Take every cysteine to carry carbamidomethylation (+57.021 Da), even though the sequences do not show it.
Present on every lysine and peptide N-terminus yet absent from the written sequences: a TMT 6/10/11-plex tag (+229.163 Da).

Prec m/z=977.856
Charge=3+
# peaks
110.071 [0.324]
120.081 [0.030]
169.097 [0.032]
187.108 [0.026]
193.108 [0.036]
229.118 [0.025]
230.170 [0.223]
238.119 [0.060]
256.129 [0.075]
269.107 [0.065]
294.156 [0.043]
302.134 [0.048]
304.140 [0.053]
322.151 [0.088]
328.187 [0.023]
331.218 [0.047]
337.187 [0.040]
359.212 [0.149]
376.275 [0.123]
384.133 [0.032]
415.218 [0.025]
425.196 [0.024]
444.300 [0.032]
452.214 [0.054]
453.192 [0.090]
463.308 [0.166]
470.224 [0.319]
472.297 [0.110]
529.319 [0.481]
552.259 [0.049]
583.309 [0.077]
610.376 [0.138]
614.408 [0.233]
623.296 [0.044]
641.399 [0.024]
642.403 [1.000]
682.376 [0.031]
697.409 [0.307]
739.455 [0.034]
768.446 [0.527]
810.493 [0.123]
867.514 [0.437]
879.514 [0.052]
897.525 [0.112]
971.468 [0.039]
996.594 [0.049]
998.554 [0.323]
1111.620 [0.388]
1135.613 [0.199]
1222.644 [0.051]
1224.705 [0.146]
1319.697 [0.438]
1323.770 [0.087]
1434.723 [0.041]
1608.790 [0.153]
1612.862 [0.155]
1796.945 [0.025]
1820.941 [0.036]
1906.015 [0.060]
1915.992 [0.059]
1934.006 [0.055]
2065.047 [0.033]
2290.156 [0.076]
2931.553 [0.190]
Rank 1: ELGIPASVDLVSSDPSHMVASFSK (confidence 99%)
Modifications: only the fixed ones; Molecular formula: C124[13C]8H213N29[15N]2O41S; Theoretical neutral mass: 2930.5465 Da; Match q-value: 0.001; Protein: Striatin (STRN, O43815); Residues: 613-636; Neutral mass: 2930.546 Da
Peak annotations: 110.071 -> imm. H | 120.081 -> imm. F | 169.097 -> internal PA | 187.108 -> internal SV | 229.118 -> internal DL | 230.170 -> cleaved tag | 238.119 -> internal PAS-H2O | 256.129 -> internal PAS | 269.107 -> internal HM | 302.134 -> internal SVD | 304.140 -> internal PSH-H2O | 322.151 -> internal PSH | 328.187 -> internal VDL | 331.218 -> a(1) | 359.212 -> b(1) | 376.275 -> y(1) | 415.218 -> internal SVDL | 444.300 -> a(2) | 453.192 -> internal PSHM | 463.308 -> y(2) | 470.224 -> internal PASVD | 472.297 -> b(2) | 529.319 -> b(3) | 552.259 -> internal PSHMV | 583.309 -> internal PASVDL | 610.376 -> y(3) | 614.408 -> a(4) | 623.296 -> internal PSHMVA | 642.403 -> b(4) | 697.409 -> y(4) | 739.455 -> b(5) | 768.446 -> y(5) | 810.493 -> b(6) | 867.514 -> y(6) | 879.514 -> b(7)-H2O | 897.525 -> b(7) | 996.594 -> b(8) | 998.554 -> y(7) | 1111.620 -> b(9) | 1135.613 -> y(8) | 1222.644 -> y(9) | 1224.705 -> b(10) | 1319.697 -> y(10) | 1323.770 -> b(11) | 1434.723 -> y(11) | 1608.790 -> y(13) | 1612.862 -> b(14) | 1796.945 -> b(16) | 1820.941 -> y(15) | 1906.015 -> a(17) | 1915.992 -> b(17)-H2O | 1934.006 -> b(17) | 2065.047 -> b(18) | 2290.156 -> y(20) | 2931.553 -> prec

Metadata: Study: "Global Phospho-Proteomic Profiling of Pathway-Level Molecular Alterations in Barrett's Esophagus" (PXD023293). The biological material was derived from Homo sapiens. Sample details: material: esophageal biopsy; multiplexed: Barrett's esophagus, paired adjacent normal and non-Barrett's control biopsies. The proteins underwent trypsin digestion. Measurements were performed with Q Exactive HF-X as the instrument. Fragment m/z values are singly charged equivalents where a charge could be assigned, and as recorded otherwise.